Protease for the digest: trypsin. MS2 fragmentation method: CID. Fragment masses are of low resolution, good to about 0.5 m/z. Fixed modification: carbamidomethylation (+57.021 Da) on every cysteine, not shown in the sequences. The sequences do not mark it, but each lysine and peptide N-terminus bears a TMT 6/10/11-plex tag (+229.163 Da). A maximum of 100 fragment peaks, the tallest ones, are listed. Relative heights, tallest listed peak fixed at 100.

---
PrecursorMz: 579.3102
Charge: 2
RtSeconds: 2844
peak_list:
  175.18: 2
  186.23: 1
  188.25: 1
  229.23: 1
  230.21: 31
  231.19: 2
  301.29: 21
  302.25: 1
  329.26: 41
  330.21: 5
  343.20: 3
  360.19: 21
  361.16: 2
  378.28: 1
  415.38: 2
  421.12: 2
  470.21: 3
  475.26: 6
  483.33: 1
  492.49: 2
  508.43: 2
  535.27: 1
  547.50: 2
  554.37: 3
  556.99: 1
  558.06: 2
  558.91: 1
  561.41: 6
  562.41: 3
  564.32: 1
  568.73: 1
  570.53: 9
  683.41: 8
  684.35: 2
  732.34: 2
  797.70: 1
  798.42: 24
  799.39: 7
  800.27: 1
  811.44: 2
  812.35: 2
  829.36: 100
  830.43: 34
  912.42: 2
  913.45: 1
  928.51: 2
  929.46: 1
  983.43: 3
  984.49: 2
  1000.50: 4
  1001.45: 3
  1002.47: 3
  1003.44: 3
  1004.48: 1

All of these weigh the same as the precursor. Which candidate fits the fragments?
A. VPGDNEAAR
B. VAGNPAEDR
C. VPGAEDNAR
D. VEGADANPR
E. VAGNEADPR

Answer: C
The counts of b and y ions that match are 8 for A, 5 for B, 14 for C, 6 for D and 6 for E.

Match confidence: confident
What each peak is: 360.19 -> y3, 475.26 -> y4, 829.36 -> y8, 415.38 -> y8++, 329.26 -> b1, 554.37 -> b4, 683.41 -> b5, 798.42 -> b6, 912.42 -> b7, 983.43 -> b8, 343.20 -> y3-NH3, 301.29 -> a1, 570.53 -> p-H2O++, 361.16 -> y3 isotope, 684.35 -> b5 isotope, 799.39 -> b6 isotope, 830.43 -> y8 isotope, 913.45 -> b7 isotope, 984.49 -> b8 isotope